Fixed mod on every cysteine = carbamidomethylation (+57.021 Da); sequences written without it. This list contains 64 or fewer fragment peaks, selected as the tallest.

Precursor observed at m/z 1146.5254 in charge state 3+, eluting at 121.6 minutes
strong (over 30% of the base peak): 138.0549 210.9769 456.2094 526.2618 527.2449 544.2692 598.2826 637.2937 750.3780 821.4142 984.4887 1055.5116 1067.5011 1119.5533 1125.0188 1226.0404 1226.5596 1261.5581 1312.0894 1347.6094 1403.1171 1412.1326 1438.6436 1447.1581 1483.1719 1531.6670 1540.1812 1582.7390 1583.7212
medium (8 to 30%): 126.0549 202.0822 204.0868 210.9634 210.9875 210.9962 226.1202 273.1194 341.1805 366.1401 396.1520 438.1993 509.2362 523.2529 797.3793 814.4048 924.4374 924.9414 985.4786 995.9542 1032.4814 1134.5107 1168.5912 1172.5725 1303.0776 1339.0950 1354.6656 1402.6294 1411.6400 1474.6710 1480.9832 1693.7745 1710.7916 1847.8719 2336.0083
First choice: TGISNAAQATASDDASQHQGGGGGELAYALNNFDK isolated at M+1 (70%); alternatively TGISNAAQ[+0.9840]ATASDDASQHQGGGGGELAYALNNFDK (15%)
From protein: Catenin alpha-1 (CTNNA1, P35221) | Taxon: Homo sapiens | Observed mass: 3436.554 Da (M+1 peak)
Annotated peaks for the first candidate: 523.2529 is y4, 637.2937 is y5, 750.3780 is y6, 821.4142 is y7, 984.4887 is y8, 1055.5116 is y9, 1168.5912 is y10, 1354.6656 is y12, 1582.7390 is y16, 1710.7916 is y17, 1847.8719 is y18, 924.4374 is y18(2+), 1067.5011 is y21(2+), 1125.0188 is y22(2+), 1226.0404 is y24(2+), 1261.5581 is y25(2+), 1312.0894 is y26(2+), 1347.6094 is y27(2+), 1411.6400 is y28(2+), 1447.1581 is y29(2+), 544.2692 is b6, 814.4048 is b9, 1693.7745 is y17-NH3, 1303.0776 is y26-H2O(2+), 1339.0950 is y27-NH3(2+), 1402.6294 is y28-H2O(2+), 1403.1171 is y28-NH3(2+), 1438.6436 is y29-NH3(2+), 341.1805 is b4-H2O, 456.2094 is b5-NH3, 526.2618 is b6-H2O, 527.2449 is b6-NH3, 598.2826 is b7-NH3, 797.3793 is b9-NH3, 202.0822 is int(SN), 273.1194 is int(SNA), 924.9414 is y18(2+)+i, 1412.1326 is y28(2+)+i

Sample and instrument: The sample was taken from Homo sapiens. Recorded for this sample: material: stimulated saliva; extract: LysC and trypsin digest; method: nano-LC C18 reversed phase, Q Exactive HF, top12 DDA HCD. The spectra were recorded with HCD fragmentation.